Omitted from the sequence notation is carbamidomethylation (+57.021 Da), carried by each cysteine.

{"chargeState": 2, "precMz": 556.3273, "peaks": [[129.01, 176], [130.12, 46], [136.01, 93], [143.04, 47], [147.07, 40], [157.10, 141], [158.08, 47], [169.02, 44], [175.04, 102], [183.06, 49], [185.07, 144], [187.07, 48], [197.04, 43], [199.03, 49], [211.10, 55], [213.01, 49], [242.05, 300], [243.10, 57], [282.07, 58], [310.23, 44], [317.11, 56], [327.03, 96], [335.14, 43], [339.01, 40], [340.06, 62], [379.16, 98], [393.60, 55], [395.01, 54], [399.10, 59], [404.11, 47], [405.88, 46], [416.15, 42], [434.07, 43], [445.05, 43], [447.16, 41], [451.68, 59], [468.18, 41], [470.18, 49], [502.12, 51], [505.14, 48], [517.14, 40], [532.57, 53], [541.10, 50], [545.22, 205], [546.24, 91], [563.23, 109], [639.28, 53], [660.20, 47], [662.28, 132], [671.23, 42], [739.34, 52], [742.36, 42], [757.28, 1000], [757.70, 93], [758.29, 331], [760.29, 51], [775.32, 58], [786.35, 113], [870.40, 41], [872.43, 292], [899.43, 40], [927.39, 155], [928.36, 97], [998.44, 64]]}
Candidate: LAGLPDSVIAR
P(correct): 0.99
Modifications: none | Monoisotopic mass: 1110.6397 Da | Error: +0.3 ppm | Matched intensity: 43% | Bonds covered: 7 of 10 | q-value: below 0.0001
Interpreted peaks: 757.28 y7, 242.05 b3, 545.22 y5, 927.39 y9, 185.07 b2, 157.10 a2 or y1-H2O, 175.04 y1, 379.16 y7^2, 928.36 y9 13C, 546.24 y5 13C, 998.44 y10, 739.34 y7-H2O, 660.20 y6, 870.40 y8

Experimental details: Taxon: Trichodesmium erythraeum IMS101. Recorded for this sample: strain: IMS101. Cleaved with trypsin. MS/MS acquired on Orbitrap Fusion. Fragment m/z values are accurate only to about 0.5.